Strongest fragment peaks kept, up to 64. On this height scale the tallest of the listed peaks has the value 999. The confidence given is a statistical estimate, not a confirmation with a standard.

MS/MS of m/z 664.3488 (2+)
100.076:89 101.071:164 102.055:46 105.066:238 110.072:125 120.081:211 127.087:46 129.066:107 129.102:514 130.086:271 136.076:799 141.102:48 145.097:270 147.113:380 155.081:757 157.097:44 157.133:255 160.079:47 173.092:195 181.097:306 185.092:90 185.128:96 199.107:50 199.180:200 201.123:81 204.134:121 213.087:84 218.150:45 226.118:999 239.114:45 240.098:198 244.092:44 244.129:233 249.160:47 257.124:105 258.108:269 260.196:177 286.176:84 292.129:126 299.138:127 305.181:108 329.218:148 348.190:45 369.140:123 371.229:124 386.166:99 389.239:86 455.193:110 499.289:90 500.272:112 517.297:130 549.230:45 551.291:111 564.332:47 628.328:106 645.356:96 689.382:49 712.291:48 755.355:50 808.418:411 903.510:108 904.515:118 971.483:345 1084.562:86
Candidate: ATALYYQQELK
Assignment confidence: 0.99
Modified residues: none; Elemental formula: C61H94N14O19; Theoretical neutral mass: 1326.6820 Da; Explained intensity: 72%; From protein: GRIP and coiled-coil domain-containing protein 1 (Gcc1, Q9D4H2); Neutral mass: 1326.683 Da; Residues whose order the peaks leave open: A1-T2
Matched peaks: 226.118 [b3-H2O]; 136.076 [imm. Y]; 155.081 [b2-H2O]; 129.102 [y1-H2O]; 808.418 [y6]; 147.113 [y1]; 971.483 [y7]; 130.086 [y1-NH3]; 145.097 [a2]; 258.108 [QE internal]; 157.133 [AL-CO internal]; 244.129 [b3]; 240.098 [QE-H2O internal]; 173.092 [b2]; 260.196 [y2]; 101.071 [imm. Q]; 517.297 [y4]; 292.129 [YQ internal]; 371.229 [y3-H2O]; 500.272 [y4-NH3]; 455.193 [YYQ internal]; 628.328 [y5-NH3]; 257.124 [QQ internal]; 386.166 [QQE internal]; 185.128 [AL internal]; 645.356 [y5]; 499.289 [y4-H2O]; 389.239 [y3]; 1084.562 [y8]; 286.176 [TAL internal]; 102.055 [imm. E]; 348.190 [ALY internal]; 549.230 [YQQE internal]

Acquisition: Derived from Mus musculus. The sample: fraction: SAX fraction pH 11. Enzyme: trypsin. Fragmentation was carried out by HCD.